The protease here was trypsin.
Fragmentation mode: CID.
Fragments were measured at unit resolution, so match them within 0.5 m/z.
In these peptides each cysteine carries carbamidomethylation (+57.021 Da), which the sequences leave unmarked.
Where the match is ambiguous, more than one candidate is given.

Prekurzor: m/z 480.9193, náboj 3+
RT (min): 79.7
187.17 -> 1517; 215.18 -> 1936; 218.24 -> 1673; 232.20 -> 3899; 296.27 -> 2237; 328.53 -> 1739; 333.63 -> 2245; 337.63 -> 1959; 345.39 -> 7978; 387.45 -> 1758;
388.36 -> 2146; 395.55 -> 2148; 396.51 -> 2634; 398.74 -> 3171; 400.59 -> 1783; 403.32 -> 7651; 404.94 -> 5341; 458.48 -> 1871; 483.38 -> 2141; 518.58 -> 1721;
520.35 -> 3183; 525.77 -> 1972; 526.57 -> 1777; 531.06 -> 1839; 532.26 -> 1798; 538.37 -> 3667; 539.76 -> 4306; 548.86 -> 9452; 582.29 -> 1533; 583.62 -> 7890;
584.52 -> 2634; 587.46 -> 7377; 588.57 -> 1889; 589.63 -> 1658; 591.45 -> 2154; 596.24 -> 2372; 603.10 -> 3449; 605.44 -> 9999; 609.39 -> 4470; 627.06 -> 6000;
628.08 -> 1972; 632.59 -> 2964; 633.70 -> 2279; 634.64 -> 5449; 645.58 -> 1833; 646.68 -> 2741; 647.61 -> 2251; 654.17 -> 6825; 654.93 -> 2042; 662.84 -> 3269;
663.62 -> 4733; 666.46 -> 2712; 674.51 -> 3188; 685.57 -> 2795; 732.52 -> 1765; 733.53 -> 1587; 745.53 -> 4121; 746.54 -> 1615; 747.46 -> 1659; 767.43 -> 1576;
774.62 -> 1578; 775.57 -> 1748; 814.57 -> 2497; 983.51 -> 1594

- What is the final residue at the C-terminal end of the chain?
  The residue is arginine (R).

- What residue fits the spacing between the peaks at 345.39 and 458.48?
  Subtraction gives 113.09, which matches the residue mass of leucine or isoleucine (L/I) (113.08).

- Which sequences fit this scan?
  1) HADLTAGTSELIGR (99%)

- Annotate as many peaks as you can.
  605.44 [b12^2] | 548.86 [b11^2] | 345.39 [y3] | 587.46 [y5] | 609.39 [b6] | 232.20 [y2] | 538.37 [b5] | 674.51 [y6] | 520.35 [b5-H2O] | 666.46 [b7] | 814.57 [y8-H2O] | 296.27 [a3] | 388.36 [y7^2] | 483.38 [b10-H2O^2] | 215.18 [y2-NH3] | 588.57 [y5 M+1] | 458.48 [y4] | 775.57 [y7] | 983.51 [b10] | 767.43 [b8]

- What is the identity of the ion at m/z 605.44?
  The signal at m/z 605.44 is annotated b12^2: the first 12 residues (HADLTAGTSELI), charge 2+.

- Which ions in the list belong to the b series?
  b5, b6, b7, b8, b10, b11 and b12.